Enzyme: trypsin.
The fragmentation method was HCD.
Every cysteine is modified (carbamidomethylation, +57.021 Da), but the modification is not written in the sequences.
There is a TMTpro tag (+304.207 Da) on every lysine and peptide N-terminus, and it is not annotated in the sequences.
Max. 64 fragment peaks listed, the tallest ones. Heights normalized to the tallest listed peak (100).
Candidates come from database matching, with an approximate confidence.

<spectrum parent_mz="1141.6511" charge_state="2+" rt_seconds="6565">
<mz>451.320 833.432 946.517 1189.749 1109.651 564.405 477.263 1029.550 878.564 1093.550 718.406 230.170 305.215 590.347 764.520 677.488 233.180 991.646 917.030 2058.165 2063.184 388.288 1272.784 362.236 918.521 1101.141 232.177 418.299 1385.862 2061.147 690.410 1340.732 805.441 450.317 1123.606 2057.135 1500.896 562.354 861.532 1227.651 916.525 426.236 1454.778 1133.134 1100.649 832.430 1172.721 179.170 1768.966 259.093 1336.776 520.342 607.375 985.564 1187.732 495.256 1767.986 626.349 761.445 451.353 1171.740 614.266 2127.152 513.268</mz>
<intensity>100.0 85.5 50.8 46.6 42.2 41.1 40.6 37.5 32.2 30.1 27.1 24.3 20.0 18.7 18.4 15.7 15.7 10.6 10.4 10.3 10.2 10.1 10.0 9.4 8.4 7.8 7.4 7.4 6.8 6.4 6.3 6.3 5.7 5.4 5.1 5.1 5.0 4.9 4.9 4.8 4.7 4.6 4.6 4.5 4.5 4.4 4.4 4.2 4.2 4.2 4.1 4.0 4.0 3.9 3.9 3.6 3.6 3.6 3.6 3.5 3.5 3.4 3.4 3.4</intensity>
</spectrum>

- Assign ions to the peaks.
  451.320 -> y1 | 833.432 -> b5 | 946.517 -> b6 | 1189.749 -> y8 | 1109.651 -> prec-64^2+ | 564.405 -> y2 | 477.263 -> b2 | 1029.550 -> b7-64 | 878.564 -> y5 | 1093.550 -> b7 | 718.406 -> b4 | 305.215 -> tag ion | 590.347 -> b3 | 764.520 -> y4 | 677.488 -> y3 | 991.646 -> y6 | 1272.784 -> y9-64 | 362.236 -> b1 | 918.521 -> a6 | 1385.862 -> y10-64 | 690.410 -> a4 | 1340.732 -> b10-64 | 805.441 -> a5 | 1500.896 -> y11-64 | 562.354 -> a3 | 861.532 -> y5-17 | 1227.651 -> b9-64 | 426.236 -> int(PTIN) | 1454.778 -> b11-64 | 1133.134 -> prec-17^2+ | 1172.721 -> y8-17 | 1336.776 -> y9 | 1767.986 -> b14-64 | 626.349 -> int(PTINSL) | 1171.740 -> y8-18 | 513.268 -> int(PTINS)

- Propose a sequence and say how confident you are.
  GDLQDLM[+15.9949]PTINSLIK
Assignment confidence: 99%

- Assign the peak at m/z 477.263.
  For m/z 477.263, the assignment is b2: the first 2 residues (GD), charge 1+.